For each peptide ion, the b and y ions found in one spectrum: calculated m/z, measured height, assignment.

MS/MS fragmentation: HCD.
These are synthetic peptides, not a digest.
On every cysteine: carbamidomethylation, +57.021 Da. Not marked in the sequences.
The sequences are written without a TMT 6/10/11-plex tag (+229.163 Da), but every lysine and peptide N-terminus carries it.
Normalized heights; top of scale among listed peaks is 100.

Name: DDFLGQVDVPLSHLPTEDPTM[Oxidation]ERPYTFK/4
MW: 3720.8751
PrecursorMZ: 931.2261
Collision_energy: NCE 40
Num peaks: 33
345.1971 9 b1
376.2757 13 y1
442.7576 1 y5++
460.2241 43 b2
520.8082 6 y6++
523.3442 10 y2
585.3295 3 y7++
607.2925 44 b3
624.3918 7 y3
720.3766 55 b4
757.8974 16 y10++
777.3980 27 b5
787.4551 3 y4
815.4108 1 y11++
826.9277 1 b13++
883.4697 2 b14++
884.5079 30 y5
905.4566 48 b6
930.4560 1 y13++
978.9824 9 y14++
1004.5250 18 b7
1035.5244 2 y15++
1040.6090 3 y6
1104.5547 1 b18++
1119.5520 100 b8
1169.6516 2 y7
1218.6204 34 b9
1252.6383 2 y19++
1315.6731 1 b10
1316.6870 1 y8
1428.7572 3 b11
1514.7875 2 y10
1515.7892 3 b12

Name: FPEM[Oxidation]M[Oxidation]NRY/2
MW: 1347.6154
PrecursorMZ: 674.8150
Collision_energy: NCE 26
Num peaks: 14
182.0812 4 y1
338.1823 3 y2
377.2386 100 b1
452.2252 5 y3
474.2914 3 b2
486.6993 8 y7++
584.2781 22 b7++
599.2606 3 y4
603.3340 38 b3
746.2960 12 y5
750.3694 12 b4
897.4048 5 b5
972.3914 70 y7
1011.4477 4 b6

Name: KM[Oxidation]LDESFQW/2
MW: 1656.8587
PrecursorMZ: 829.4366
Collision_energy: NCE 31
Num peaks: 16
205.0972 9 y1
333.1557 14 y2
480.2242 3 y3
481.7909 46 b4++
546.3122 24 b5++
587.4281 21 b1
589.8282 49 b6++
663.3624 46 b7++
727.3917 100 b8++
734.4635 3 b2
847.5475 3 b3
962.5745 9 b4
1091.6171 7 b5
1178.6492 13 b6
1325.7175 13 b7
1453.7761 4 b8

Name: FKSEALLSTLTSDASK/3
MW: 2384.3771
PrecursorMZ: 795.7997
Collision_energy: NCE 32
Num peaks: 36
367.7519 2 b2++
376.2757 22 y1
377.2386 2 b1
411.2679 2 b3++
419.2294 2 y6++
463.3078 39 y2
475.7892 23 b4++
511.3078 42 b5++
534.3448 59 y3
567.8498 90 b6++
624.3918 89 b7++
649.3718 39 y4
667.9078 59 b8++
718.4317 49 b9++
734.4965 2 b2
736.4039 73 y5
774.9737 30 b10++
821.5286 1 b3
825.4976 25 b11++
837.4515 100 y6
869.0135 2 b12++
926.5270 19 b13++
950.5356 27 y7
962.0456 7 b14++
1005.0801 2 y15++
1005.5616 4 b15++
1021.6083 8 b5
1051.5833 17 y8
1134.6923 10 b6
1138.6154 28 y9
1247.7764 8 b7
1251.6993 9 y10
1334.8083 4 b8
1364.7834 2 y11
1435.8206 6 y12
1548.9402 1 b10

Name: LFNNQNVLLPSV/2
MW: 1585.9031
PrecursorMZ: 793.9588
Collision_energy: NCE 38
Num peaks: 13
118.0863 2 y1
205.1183 27 y2
302.1711 100 y3
343.2543 25 b1
415.2551 5 y4
490.3227 22 b2
604.3656 23 b3
718.4086 17 b4
846.4671 23 b5
960.5101 59 b6
1059.5785 44 b7
1172.6625 32 b8
1285.7466 7 b9

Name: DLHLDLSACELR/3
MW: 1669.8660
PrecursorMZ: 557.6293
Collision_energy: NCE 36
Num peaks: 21
175.1190 12 y1
288.2030 18 y2
298.1737 51 b3++
345.1971 26 b1
354.7157 7 b4++
412.2292 100 b5++
417.2456 3 y3
458.2812 61 b2
468.7712 5 b6++
512.2872 4 b7++
547.8058 1 b8++
577.2762 11 y4
595.3401 41 b3
607.3033 2 y10++
648.3134 19 y5
708.4242 2 b4
735.3454 44 y6
823.4511 6 b5
848.4294 28 y7
963.4564 38 y8
1076.5405 12 y9